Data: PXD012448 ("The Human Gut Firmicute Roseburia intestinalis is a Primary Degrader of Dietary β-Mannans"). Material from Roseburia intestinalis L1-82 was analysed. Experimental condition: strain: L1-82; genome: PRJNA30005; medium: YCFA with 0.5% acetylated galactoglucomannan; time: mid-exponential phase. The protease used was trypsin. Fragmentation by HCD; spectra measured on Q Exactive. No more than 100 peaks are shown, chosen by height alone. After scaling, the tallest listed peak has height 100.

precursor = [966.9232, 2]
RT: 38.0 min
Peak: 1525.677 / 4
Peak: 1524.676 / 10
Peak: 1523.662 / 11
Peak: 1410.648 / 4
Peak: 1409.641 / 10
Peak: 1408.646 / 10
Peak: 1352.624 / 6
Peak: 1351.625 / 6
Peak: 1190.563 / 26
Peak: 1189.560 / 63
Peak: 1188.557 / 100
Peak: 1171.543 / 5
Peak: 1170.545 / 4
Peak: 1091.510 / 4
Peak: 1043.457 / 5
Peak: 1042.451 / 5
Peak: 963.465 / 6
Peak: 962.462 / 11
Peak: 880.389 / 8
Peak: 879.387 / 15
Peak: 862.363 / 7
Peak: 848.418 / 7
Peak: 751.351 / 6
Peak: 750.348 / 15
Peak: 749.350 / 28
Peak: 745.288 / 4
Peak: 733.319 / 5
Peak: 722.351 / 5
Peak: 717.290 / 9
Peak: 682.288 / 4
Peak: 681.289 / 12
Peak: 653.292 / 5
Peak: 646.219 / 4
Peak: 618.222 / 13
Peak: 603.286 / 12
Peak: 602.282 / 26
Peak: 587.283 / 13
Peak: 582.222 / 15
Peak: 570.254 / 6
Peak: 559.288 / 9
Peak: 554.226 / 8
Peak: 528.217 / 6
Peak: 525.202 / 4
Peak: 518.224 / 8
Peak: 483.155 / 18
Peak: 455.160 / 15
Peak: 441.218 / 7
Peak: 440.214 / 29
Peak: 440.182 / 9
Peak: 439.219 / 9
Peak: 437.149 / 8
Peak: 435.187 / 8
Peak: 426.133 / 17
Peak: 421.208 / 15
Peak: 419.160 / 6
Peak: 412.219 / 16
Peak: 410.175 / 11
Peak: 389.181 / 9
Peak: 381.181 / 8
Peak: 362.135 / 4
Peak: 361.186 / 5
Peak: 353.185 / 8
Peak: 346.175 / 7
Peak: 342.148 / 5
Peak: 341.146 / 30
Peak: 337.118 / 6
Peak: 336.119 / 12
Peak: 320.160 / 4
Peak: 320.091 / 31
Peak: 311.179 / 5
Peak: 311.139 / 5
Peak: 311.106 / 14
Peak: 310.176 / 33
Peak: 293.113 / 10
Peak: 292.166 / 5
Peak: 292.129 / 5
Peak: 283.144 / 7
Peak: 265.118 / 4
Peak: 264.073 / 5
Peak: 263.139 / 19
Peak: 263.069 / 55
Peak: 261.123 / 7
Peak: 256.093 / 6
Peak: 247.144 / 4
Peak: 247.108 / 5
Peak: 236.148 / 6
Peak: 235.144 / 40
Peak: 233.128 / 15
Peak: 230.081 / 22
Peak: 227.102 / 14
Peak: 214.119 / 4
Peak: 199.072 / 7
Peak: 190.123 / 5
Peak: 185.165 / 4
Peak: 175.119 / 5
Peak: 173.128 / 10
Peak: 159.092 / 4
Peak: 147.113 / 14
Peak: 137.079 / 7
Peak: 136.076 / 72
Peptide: VYM[+15.9949]DGYPENVFYEYK
ID confidence: high, 99%
Could also be: none found
Modified residues: oxidation on M3
Source protein: Uncharacterized protein (RIL182_01314, C7GCS0)
Residues: 158-172
Observed mass: 1931.832 Da
Identified fragments:
| m/z | ion |
|---|---|
| 136.08 | imm. Y |
| 137.08 | imm. Y 13C |
| 147.11 | y1 |
| 214.12 | int NV |
| 227.10 | int PE |
| 233.13 | int YP-CO |
| 235.14 | a2 |
| 236.15 | a2 13C |
| 247.14 | int VF |
| 261.12 | int YP |
| 263.07 | int M[+15.9949]D |
| 263.14 | b2 |
| 264.07 | int M[+15.9949]D 13C |
| 265.12 | int YE-CO |
| 283.14 | int FY-CO |
| 292.17 | y2-H2O |
| 293.11 | int YE |
| 310.18 | y2 |
| 311.11 | int YM[+15.9949] |
| 311.14 | int FY |
| 311.18 | y2 13C |
| 320.09 | int M[+15.9949]DG |
| 336.12 | int DGY |
| 341.15 | int PEN |
| 342.15 | int PEN 13C |
| 346.18 | b3-CH4SO |
| 361.19 | int NVF |
| 410.18 | b3 |
| 421.21 | y3-H2O |
| 426.13 | int YM[+15.9949]D |
| 439.22 | y3 |
| 440.18 | int FYE |
| 440.21 | int PENV |
| 441.22 | int PENV 13C |
| 483.16 | int YM[+15.9949]DG |
| 518.22 | b5-CH4SO |
| 525.20 | b4 |
| 554.23 | a5 |
| 582.22 | b5 |
| 587.28 | int PENVF |
| 602.28 | y4 |
| 603.29 | y4 13C |
| 681.29 | b6-CH4SO |
| 682.29 | b6-CH4SO 13C |
| 717.29 | a6 |
| 745.29 | b6 |
| 749.35 | y5 |
| 750.35 | int PENVFY |
| 751.35 | int PENVFY 13C |
| 848.42 | y6 |
| 962.46 | y7 |
| 963.47 | y7 13C |
| 1091.51 | y8 |
| 1170.55 | y9-H2O |
| 1171.54 | y9-H2O 13C |
| 1188.56 | y9 |
| 1189.56 | y9 13C |
| 1190.56 | y9 13C2 |
| 1351.63 | y10 |
| 1352.62 | y10 13C |
| 1408.65 | y11 |
| 1409.64 | y11 13C |
| 1410.65 | y11 13C2 |
| 1523.66 | y12 |
| 1524.68 | y12 13C |
| 1525.68 | y12 13C2 |